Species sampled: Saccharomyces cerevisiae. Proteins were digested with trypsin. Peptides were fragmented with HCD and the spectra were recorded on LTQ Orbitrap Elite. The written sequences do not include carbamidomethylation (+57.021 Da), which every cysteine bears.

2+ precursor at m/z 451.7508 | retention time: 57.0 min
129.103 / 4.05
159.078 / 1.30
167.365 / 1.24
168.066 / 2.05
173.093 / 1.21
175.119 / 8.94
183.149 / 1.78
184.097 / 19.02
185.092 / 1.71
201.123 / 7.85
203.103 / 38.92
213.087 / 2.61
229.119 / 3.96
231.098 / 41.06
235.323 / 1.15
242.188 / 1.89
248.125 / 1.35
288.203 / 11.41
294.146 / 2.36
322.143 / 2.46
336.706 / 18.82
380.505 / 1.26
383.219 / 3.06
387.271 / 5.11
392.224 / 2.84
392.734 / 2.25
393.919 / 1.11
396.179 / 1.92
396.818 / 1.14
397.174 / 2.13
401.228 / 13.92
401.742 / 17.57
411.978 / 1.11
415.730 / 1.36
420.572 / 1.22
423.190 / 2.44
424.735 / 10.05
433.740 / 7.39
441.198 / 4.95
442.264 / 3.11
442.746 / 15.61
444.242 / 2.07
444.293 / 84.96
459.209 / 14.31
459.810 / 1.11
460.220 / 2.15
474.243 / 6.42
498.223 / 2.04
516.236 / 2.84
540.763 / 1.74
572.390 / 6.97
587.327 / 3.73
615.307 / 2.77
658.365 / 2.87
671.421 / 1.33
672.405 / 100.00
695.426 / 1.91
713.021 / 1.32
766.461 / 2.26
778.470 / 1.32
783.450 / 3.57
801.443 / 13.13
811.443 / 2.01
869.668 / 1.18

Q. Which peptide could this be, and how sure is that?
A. TEK(+100.02)GVLR
Confidence: 0.99

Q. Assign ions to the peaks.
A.
175.119	y1+
288.203	y2+
387.271	y3+
444.293	y4+
672.405	y5+
336.706	y5++
801.443	y6+
401.228	y6++
231.098	b2+
459.209	b3+
516.236	b4+
392.224	y6-H2O++
213.087	b2-H2O+
441.198	b3-H2O+
498.223	b4-H2O+
203.103	a2+
442.746	p-H2O++

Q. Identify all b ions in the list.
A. b2, b3 and b4.

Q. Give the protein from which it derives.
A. Sphingolipid long chain base-responsive protein LSP1 (LSP1, Q12230), residues 64 to 70.

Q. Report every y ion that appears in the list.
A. y1, y2, y3, y4, y5 and y6.